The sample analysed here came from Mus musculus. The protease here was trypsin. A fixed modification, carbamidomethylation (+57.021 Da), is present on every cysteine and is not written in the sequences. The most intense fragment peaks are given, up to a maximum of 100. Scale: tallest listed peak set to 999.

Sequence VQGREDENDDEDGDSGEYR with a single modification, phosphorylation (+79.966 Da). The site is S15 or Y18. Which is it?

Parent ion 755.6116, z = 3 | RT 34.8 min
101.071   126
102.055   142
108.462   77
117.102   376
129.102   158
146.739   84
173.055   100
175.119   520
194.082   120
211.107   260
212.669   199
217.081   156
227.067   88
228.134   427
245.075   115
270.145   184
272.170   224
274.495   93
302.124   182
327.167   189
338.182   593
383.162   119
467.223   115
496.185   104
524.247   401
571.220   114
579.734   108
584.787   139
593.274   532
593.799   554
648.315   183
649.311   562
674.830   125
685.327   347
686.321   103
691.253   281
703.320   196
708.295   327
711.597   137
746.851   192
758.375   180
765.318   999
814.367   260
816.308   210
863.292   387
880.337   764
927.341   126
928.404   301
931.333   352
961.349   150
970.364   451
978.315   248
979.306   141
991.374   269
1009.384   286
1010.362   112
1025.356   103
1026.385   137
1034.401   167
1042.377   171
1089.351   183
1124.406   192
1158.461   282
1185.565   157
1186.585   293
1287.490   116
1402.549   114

With the modification at S15, the peptide reads VQGREDENDDEDGDS(ph)GEYR. The ions y2 at 338.182, y3 at 467.223 and y4 at 524.247 fit S15 and not Y18.

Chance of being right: 99%
Peak assignments: imm Q = 101.071, imm E = 102.055, int(DG) = 173.055, y1 = 175.119, b2-NH3 = 211.107, int(ED-CO) = 217.081, int(ED-H2O) = 227.067, b2 = 228.134, int(ED) = 245.075, y2 = 338.182, y7-H3PO4++ = 383.162, y3 = 467.223, y4 = 524.247, b10-NH3++ = 571.220, b10++ = 579.734, y5-H3PO4 = 593.274, b6 = 685.327, y5 = 691.253, y6-H3PO4 = 708.295, y7-H3PO4 = 765.318, b7 = 814.367, y7 = 863.292, y8-H3PO4 = 880.337, b8 = 928.404, y17-H3PO4++ = 970.364, y8 = 978.315, y9-H3PO4 = 1009.384, y18-H3PO4++ = 1034.401, y9-H2O = 1089.351, y10-H3PO4 = 1124.406, b10 = 1158.461, b11 = 1287.490, b12 = 1402.549